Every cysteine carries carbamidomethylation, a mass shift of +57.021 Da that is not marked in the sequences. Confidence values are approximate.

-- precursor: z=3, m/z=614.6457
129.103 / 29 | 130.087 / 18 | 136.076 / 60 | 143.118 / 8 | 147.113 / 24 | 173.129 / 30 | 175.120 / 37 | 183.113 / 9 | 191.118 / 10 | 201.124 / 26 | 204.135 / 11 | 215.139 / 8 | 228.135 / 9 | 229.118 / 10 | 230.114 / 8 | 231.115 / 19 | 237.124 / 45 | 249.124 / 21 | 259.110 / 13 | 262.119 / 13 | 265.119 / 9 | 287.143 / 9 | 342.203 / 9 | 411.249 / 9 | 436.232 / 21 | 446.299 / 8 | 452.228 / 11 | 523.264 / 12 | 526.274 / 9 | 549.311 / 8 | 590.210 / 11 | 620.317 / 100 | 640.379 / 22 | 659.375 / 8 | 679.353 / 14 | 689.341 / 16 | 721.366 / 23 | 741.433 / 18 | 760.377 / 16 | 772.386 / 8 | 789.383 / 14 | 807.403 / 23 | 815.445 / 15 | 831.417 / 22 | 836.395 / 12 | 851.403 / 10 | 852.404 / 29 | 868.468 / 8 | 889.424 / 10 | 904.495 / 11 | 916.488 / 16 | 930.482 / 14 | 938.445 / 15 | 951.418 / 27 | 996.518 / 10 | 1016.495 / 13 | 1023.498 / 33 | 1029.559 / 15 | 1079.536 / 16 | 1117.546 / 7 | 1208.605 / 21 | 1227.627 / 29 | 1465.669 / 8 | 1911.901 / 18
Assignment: LNAHIEEMYTGHSLVK
Confidence: 0.99
Mods: none
Chemical formula: C81H128N22O25S
Protein match: ABC transporter ATP-binding protein (SRIMR7_16580, A0ABY3Z0Y0)
Protein positions: 268-283
Residues whose order the peaks leave open: L1-N2, G11-H12, S13-V15
Assignments: 129.10 = y1-H2O | 130.09 = y1-NH3 | 136.08 = imm. Y | 147.11 = y1 | 215.14 = y4-NH3++ | 228.14 = b2 | 436.23 = b4 | 446.30 = y4 | 549.31 = b5 | 640.38 = y6 | 741.43 = y7 | 772.39 = y13++ | 807.40 = b7 | 904.50 = y8 | 938.45 = b8 | 1465.67 = b13-H2O

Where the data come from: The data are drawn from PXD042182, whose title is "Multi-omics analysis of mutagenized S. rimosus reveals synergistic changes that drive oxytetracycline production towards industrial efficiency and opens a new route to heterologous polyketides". The origin of the sample is Streptomyces rimosus subsp. rimosus. Protease for the digest: trypsin. What were the spectra measured on? Q Exactive HF. Fragments with a clear isotope pattern were recalculated as singly charged ions.